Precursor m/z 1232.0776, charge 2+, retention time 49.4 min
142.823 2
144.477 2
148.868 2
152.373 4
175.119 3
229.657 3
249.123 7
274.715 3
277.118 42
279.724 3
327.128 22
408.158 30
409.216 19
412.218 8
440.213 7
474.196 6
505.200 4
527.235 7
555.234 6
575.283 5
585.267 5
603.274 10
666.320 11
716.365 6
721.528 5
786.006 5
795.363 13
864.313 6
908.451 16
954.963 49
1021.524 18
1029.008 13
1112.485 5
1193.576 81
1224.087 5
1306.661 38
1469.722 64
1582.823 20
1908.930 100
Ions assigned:
mz,ion
175.119,y1
249.123,a2
277.118,b2
327.128,int(PND)
408.158,b3
409.216,y3
440.213,int(PNDI)
474.196,int(FPND)
527.235,a4
555.234,b4
603.274,int(PNDIY)
666.320,y6
716.365,int(PNDIYI)
795.363,y7
864.313,b7-NH3
908.451,y8
954.963,y17(2+)
1021.524,y9
1193.576,y11
1306.661,y12
1469.722,y13
1582.823,y14
1908.930,y17
Best match: FEMFPNDIYIGDIIEAADSFR
How sure: very high
Share of listed intensity explained: 89%; Cleavages seen: 13 of 20; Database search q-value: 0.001; Observed mass: 2462.141 Da; Order taken from the database: F1-E2, P5-D7, G11-D12, A16-D18, S19-F20

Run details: Sample organism: Arabidopsis thaliana. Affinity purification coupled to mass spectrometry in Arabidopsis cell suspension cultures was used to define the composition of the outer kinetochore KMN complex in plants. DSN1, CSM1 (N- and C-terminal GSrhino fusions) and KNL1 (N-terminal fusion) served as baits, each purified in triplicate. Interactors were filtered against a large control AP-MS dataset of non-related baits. The sample: material: cell suspension culture; extract: GSrhino affinity purification, on-bead digest. Proteolytic enzyme: trypsin. MS used: Q Exactive.